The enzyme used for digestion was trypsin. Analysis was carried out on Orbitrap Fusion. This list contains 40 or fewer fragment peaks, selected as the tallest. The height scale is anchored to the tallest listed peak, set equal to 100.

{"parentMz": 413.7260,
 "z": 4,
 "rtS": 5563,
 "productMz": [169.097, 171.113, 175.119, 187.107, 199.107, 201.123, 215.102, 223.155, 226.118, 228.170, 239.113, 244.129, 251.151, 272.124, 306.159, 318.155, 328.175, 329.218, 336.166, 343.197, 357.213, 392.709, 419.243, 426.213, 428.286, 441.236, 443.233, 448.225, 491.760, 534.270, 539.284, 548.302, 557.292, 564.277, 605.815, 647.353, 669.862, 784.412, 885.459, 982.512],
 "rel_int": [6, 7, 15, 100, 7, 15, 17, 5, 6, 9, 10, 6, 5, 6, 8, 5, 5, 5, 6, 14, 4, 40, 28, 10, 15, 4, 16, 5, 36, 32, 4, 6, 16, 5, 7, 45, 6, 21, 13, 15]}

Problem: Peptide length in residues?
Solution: Length: 14 residues.

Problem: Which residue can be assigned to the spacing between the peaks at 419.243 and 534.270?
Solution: Gap: 115.027 | Match: aspartate (D) | Residue mass: 115.027

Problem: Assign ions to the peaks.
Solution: 175.119 = y1, 306.159 = y2, 419.243 = y3, 534.270 = y4, 647.353 = y5, 784.412 = y6, 392.709 = y6^2+, 885.459 = y7, 443.233 = y7^2+, 982.512 = y8, 491.760 = y8^2+, 328.175 = y8^3+, 548.302 = y9^2+, 605.815 = y10^2+, 669.862 = y11^2+, 215.102 = b2, 557.292 = b5, 539.284 = b5-H2O, 187.107 = a2, 171.113 = int(PT-CO), 199.107 = int(PT), 223.155 = int(HL-CO), 228.170 = int(VK), 239.113 = int(TH), 244.129 = int(KD), 251.151 = int(HL), 318.155 = int(PTH-H2O), 336.166 = int(PTH), 343.197 = int(VKD), 357.213 = int(KDL), 564.277 = int(PTHLD)

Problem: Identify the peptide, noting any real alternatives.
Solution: DVVKDLPTHLDLMR
Posterior probability: 99%
Could also be: -

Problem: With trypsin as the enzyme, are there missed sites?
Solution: 1: after K4.